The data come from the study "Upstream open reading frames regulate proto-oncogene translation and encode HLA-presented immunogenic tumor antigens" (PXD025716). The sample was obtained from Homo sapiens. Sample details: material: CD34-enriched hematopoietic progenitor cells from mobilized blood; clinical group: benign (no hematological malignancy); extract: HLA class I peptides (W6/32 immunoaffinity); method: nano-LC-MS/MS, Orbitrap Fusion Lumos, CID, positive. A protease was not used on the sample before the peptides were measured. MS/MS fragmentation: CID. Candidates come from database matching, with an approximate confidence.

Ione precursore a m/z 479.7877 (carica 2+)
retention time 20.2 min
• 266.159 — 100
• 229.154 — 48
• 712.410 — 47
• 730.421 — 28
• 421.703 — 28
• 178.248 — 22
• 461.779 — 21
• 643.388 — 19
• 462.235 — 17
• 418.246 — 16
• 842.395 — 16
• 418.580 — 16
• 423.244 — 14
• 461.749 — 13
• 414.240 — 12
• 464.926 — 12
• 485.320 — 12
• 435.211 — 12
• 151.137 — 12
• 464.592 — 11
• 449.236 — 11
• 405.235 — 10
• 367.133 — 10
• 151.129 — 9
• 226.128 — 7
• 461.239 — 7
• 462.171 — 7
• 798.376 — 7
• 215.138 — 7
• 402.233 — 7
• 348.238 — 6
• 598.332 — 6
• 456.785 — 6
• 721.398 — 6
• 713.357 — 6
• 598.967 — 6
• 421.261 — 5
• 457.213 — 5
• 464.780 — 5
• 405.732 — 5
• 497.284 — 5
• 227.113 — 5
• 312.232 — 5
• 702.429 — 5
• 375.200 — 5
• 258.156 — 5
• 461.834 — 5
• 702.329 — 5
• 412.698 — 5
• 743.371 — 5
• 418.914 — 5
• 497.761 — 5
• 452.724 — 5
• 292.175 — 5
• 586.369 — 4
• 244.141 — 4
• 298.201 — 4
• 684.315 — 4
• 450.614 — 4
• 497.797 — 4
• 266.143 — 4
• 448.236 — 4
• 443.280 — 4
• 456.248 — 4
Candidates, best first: {"SRIKTGSPL": "99%"}
Modified residues: none
Molecular formula: C41H75N13O13
Theoretical neutral mass: 957.5607 Da
Precursor mass error: +0.1 ppm
Explained intensity: 29%
Backbone bonds with an ion: 6 of 8
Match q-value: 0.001
From protein: Mediator of RNA polymerase II transcription subunit 12 (MED12, Q93074)
Protein positions: 386-394
Organism: Homo sapiens
Precursor neutral mass: 957.561 Da
Order not shown by the fragments: S1-R2, I3-K4
Peak annotations:
226.128,b2-H2O+
227.113,b2-NH3+
229.154,y2+
244.141,b2+
405.235,b8-H2O++
405.732,b8-NH3++
414.240,b8++
456.248,y5-H2O+
485.320,b4+
586.369,b5+
643.388,b6+
702.429,a7+
712.410,b7-H2O+
730.421,b7+